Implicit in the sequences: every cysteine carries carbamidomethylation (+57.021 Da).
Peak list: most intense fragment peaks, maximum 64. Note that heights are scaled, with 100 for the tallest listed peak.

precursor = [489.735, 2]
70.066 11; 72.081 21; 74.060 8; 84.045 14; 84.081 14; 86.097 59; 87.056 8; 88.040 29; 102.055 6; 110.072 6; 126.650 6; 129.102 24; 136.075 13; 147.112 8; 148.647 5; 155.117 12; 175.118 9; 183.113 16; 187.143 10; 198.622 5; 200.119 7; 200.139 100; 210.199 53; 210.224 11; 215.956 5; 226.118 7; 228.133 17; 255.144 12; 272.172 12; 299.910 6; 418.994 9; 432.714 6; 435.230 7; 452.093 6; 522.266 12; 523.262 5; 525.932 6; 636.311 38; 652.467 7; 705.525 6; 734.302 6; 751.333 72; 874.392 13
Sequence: NIN[+0.9840]NSYPR
Confidence in the match: 95%
Next best: n/a
Modified residues: deamidation on N3; Calculated mass: 977.4567 Da; Cleavages seen: 7 of 7; Measured neutral mass: 977.455 Da
Peak labels:
| m/z | ion |
|---|---|
| 70.066 | imm P |
| 86.097 | imm L/I |
| 87.056 | a1 |
| 136.075 | imm Y |
| 175.118 | y1 |
| 200.139 | a2 |
| 228.133 | b2 |
| 255.144 | y2-NH3 |
| 272.172 | y2 |
| 432.714 | y7 2+ |
| 435.230 | y3 |
| 522.266 | y4 |
| 523.262 | y4 isotope |
| 636.311 | y5 |
| 734.302 | y6-NH3 |
| 751.333 | y6 |

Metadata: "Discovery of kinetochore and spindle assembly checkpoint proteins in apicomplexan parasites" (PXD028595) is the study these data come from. The sample derives from Plasmodium berghei anka. Sample conditions: strain: ANKA; extract: immunoprecipitation (on-bead digest). Spectra were acquired on Q Exactive HF.